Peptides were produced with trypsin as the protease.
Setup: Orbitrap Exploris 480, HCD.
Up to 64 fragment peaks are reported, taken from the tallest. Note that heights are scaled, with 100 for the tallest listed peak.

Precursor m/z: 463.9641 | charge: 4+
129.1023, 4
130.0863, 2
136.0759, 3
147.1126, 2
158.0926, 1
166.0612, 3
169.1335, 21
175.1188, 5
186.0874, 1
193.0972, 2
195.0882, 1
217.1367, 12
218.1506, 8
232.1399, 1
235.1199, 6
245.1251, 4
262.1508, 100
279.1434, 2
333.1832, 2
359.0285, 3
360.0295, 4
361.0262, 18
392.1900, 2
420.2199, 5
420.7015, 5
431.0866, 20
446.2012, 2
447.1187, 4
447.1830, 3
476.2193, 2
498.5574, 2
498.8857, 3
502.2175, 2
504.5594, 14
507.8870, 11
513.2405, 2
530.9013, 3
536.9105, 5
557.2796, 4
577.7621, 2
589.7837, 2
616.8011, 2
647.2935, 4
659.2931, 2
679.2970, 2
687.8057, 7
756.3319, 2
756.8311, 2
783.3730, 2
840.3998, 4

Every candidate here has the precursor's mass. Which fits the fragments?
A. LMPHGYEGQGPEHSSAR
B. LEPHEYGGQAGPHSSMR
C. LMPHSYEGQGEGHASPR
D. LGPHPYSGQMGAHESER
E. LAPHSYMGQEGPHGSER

Answer: A
The counts of b and y ions that match are 15 for A, 1 for B, 6 for C, 1 for D and 1 for E.

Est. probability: 0.99
Ion assignments: {"175.1188": "y1", "420.2199": "y4", "557.2796": "y5", "279.1434": "y5 2+", "783.3730": "y7", "392.1900": "y7 2+", "840.3998": "y8", "420.7015": "y8 2+", "513.2405": "y10 2+", "577.7621": "y11 2+", "659.2931": "y12 2+", "687.8057": "y13 2+", "756.3319": "y14 2+", "504.5594": "y14 3+", "536.9105": "y15 3+", "158.0926": "y1-NH3", "476.2193": "y9-NH3 2+", "679.2970": "y13-NH3 2+", "217.1367": "a2", "136.0759": "imm. Y", "756.8311": "y14 2+ M+1"}